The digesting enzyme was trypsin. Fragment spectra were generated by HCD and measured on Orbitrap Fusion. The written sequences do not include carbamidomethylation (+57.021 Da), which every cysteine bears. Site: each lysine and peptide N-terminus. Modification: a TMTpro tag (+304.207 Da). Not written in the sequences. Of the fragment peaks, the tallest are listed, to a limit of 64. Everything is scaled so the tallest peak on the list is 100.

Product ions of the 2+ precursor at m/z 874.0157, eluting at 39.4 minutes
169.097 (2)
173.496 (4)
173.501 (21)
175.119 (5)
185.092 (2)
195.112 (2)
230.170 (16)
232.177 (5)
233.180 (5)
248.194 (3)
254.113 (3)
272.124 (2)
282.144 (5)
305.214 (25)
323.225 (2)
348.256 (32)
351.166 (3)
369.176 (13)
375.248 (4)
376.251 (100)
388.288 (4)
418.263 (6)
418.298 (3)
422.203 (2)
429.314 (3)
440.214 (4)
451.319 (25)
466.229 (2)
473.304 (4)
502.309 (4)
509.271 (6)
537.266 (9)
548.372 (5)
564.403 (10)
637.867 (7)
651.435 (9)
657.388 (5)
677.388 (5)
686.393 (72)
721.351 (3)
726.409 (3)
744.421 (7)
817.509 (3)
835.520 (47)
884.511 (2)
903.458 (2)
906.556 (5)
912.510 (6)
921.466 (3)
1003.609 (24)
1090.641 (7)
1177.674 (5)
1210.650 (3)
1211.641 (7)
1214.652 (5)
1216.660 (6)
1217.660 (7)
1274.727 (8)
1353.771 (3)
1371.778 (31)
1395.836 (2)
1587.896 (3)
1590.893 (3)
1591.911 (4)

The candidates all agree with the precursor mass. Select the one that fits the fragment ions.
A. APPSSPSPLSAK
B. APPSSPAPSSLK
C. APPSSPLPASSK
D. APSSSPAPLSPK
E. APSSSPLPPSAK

B, peptide APPSSPAPSSLK.

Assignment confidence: confident, 99%
Ions assigned:
451.319	y(1)
564.403	y(2)
651.435	y(3)
835.520	y(5)
906.556	y(6)
1003.609	y(7)
502.309	y(7)^2+
1090.641	y(8)
1177.674	y(9)
1274.727	y(10)
637.867	y(10)^2+
1371.778	y(11)
686.393	y(11)^2+
376.251	b(1)
473.304	b(2)
657.388	b(4)
744.421	b(5)
912.510	b(7)
817.509	y(5)-H2O
1353.771	y(11)-H2O
677.388	y(11)-H2O^2+
726.409	b(5)-H2O
348.256	a(1)
884.511	a(7)
169.097	internal-PA
185.092	internal-PS
195.112	internal-PP
254.113	internal-PSS-H2O
272.124	internal-PSS
282.144	internal-PPS
369.176	internal-PPSS
440.214	internal-PSSPA
466.229	internal-PPSSP
537.266	internal-PPSSPA
305.214	tag ion